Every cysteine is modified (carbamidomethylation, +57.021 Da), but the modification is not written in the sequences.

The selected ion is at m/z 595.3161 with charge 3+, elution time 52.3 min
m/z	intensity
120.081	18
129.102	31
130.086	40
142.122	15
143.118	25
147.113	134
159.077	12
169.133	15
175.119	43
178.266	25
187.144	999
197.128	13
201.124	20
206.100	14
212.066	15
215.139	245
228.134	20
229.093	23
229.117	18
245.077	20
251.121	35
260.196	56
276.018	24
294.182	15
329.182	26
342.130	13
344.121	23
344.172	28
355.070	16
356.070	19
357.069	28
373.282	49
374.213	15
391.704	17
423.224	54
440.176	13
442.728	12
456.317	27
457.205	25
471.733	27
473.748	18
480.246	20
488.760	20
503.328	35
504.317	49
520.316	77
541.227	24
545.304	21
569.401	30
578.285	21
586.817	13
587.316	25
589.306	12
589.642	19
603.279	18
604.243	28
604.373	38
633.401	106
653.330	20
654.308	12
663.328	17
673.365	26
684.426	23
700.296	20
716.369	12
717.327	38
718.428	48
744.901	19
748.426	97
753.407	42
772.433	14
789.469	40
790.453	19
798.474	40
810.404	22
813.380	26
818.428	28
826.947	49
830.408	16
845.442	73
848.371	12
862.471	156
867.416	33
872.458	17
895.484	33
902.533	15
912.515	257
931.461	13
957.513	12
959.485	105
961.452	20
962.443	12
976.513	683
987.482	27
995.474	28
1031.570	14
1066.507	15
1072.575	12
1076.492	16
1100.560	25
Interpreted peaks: 120.081 (imm(F)), 175.119 (y1), 251.121 (a2), 294.182 (y5-NH3^2), 503.328 (y4), 589.306 (precursor-H2O^3), 589.642 (precursor-NH3^3), 604.373 (y5), 663.328 (b5), 718.428 (y6), 744.901 (y13-NH3^2), 753.407 (y13^2), 772.433 (y7-NH3), 789.469 (y7), 810.404 (b6), 818.428 (y14-NH3^2), 826.947 (y14^2), 867.416 (b7), 957.513 (y9-NH3), 995.474 (b8), 1066.507 (b9)
Proposed peptide: MFDRIFGQANTSLKR
Certainty: high, 90%
Modified residues: none; Elemental formula: C78H126N24O22S; Calculated monoisotopic mass: 1782.9199 Da; Precursor error: +3.7 ppm; Intensity explained: 12%; Bonds covered: 10 of 14; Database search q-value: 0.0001; Source protein: Long-chain-fatty-acid--CoA ligase 1 (Acsl1, P41216); Position in protein: 374-388; Residues the ladder does not order: D3-I5, S12-K14
Likely also present: TLNNDIM[Oxidation]LIK (2+, m/z 595.83): 147.113 (y1), 215.139 (b2), 260.196 (y2), 329.182 (b3), 373.282 (y3), 520.316 (y4), 633.401 (y5), 748.426 (y6), 862.471 (y7), 976.513 (y8)

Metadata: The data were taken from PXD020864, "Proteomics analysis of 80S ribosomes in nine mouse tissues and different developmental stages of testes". Derived from Mus musculus. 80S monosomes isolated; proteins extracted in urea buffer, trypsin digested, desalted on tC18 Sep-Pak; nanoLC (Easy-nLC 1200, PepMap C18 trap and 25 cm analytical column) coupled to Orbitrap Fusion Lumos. Conditions of this sample: material: liver; time: adult; extract: 80S ribosome (monosome) proteins. enzyme=trypsin. Setup: Orbitrap Fusion Lumos, HCD.